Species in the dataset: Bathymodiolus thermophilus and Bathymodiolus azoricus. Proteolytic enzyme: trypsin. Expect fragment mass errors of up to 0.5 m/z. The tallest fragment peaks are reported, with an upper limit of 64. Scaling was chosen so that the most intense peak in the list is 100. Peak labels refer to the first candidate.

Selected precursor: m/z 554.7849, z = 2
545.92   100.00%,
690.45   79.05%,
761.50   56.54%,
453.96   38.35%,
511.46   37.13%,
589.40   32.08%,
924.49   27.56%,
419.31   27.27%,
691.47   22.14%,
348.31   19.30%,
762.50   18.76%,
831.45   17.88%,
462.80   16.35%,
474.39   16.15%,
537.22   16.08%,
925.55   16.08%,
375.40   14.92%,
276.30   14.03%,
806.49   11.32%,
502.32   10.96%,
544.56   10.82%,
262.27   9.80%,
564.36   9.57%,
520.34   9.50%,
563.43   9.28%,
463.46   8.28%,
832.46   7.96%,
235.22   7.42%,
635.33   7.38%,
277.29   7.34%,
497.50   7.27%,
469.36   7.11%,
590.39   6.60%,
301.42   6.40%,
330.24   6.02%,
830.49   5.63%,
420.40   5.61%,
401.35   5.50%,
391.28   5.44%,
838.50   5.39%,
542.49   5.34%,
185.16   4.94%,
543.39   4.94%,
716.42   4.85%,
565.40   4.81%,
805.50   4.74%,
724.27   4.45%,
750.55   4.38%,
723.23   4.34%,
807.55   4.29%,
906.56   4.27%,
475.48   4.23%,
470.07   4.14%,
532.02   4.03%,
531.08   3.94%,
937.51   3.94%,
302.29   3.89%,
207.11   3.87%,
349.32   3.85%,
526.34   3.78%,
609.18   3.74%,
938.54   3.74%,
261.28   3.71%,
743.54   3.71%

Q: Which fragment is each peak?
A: 545.92 parent-H2O 2+, 690.45 y6, 761.50 y7, 453.96 y8-H2O 2+, 511.46 y9 2+, 589.40 y5, 924.49 y8, 419.31 b4, 691.47 y6 M+1, 348.31 b3, 762.50 y7 M+1, 462.80 y8 2+, 474.39 y4, 925.55 y8 M+1, 375.40 y3, 502.32 b5-H2O, 262.27 y2, 520.34 b5, 635.33 b6, 590.39 y5 M+1, 330.24 b3-H2O, 420.40 b4 M+1, 401.35 b4-H2O, 391.28 a4, 185.16 b2, 716.42 b7-H2O, 475.48 y4 M+1, 743.54 y7-H2O

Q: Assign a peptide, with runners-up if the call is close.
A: SPYATDVLSR (confidence 0.99)